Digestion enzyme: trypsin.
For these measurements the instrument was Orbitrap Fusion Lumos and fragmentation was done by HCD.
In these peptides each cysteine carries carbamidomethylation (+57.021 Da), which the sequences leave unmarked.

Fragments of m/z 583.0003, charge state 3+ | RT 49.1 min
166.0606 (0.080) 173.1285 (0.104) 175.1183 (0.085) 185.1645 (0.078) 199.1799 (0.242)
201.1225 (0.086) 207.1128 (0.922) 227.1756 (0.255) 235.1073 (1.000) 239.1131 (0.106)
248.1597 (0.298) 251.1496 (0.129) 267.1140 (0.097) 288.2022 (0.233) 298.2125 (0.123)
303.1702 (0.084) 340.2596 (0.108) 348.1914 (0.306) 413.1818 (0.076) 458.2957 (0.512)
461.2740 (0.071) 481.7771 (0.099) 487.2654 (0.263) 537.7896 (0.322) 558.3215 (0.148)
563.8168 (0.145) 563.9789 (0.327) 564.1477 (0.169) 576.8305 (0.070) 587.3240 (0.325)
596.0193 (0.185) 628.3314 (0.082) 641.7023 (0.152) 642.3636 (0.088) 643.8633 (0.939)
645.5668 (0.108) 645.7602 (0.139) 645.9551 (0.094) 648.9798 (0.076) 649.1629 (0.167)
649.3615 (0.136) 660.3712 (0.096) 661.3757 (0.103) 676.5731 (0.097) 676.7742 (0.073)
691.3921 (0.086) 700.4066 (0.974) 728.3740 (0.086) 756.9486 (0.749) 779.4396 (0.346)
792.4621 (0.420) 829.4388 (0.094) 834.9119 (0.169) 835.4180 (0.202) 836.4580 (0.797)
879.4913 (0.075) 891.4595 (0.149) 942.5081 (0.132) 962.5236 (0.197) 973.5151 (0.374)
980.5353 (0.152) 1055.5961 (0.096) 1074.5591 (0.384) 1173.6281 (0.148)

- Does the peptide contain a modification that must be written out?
  Nope.

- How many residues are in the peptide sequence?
  16 residues long.

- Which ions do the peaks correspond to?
  248.1597 [y2 +TK], 458.2957 [y4 +PI], 779.4396 [y7 +PSH], 836.4580 [y8 +G], 973.5151 [y9 +H], 487.2654 [y9^2+], 1074.5591 [y10 +T], 537.7896 [y10^2+], 1173.6281 [y11 +V], 587.3240 [y11^2+], 643.8633 [y12^2+ +L], 700.4066 [y13^2+ +L], 756.9486 [y14^2+ +I], 792.4621 [y15^2+ +A], 235.1073 [b2 +YA], 348.1914 [b3 +I], 461.2740 [b4 +L], 576.8305 [b11^2+], 691.3921 [y13-18^2+], 207.1128 [a2], 173.1285 [internal VT-28], 199.1799 [internal IL-28], 201.1225 [internal VT], 227.1756 [internal IL], 239.1131 [internal TH], 298.2125 [internal AIL], 340.2596 [internal ILL]

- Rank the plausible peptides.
  1. YAILLVTHGPSHPITK - 0.99

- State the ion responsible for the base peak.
  That peak, m/z 235.1073, is b2: the first 2 residues (YA), charge 1+.

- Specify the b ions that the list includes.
  b2, b3, b4 and b11.

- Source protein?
  Histone-lysine N-methyltransferase Smyd1 (Smyd1, P97443), residues 420 to 435.